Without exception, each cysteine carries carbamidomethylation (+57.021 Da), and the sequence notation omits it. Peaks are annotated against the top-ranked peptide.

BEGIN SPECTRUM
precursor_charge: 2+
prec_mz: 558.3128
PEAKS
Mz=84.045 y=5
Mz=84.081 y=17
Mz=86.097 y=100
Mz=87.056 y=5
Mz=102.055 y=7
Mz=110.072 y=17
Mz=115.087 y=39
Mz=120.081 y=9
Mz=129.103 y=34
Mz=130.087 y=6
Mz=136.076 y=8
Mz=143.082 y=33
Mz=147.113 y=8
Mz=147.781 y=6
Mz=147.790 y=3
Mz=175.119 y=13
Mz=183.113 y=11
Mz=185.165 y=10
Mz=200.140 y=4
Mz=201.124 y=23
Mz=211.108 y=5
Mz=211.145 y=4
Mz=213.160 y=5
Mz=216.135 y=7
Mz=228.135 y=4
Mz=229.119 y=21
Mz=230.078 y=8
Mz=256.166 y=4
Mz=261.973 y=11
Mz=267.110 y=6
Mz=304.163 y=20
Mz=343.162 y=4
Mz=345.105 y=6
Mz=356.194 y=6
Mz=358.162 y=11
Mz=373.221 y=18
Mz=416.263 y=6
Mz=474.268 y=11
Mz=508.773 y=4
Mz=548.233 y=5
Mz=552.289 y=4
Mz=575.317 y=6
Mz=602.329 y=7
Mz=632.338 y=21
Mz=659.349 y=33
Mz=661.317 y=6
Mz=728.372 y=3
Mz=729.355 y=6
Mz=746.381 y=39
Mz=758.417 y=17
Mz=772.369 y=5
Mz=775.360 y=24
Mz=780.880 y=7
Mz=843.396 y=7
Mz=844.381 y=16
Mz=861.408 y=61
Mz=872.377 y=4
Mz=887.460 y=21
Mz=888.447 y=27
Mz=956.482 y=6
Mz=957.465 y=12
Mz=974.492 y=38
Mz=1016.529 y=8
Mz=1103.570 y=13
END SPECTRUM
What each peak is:
147.113 y1 +K
548.233 y5
661.317 y6 +I
775.360 y7 +N
888.447 y8 +I
129.103 y1-H2O
130.087 y1-NH3
211.145 b2-NH3
84.081 immonium K-NH3
86.097 immonium L/I
87.056 immonium N
Best match: KVINIGN(deam)NN(deam)K (confidence 65%); KVINIGNN(deam)N(deam)K (confidence 15%); KVINIGN(deam)N(deam)NK (confidence 5%); something unlisted (confidence 15%)

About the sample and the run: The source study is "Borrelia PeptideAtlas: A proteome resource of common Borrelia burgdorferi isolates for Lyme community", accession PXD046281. The specimen is from Borreliella burgdorferi.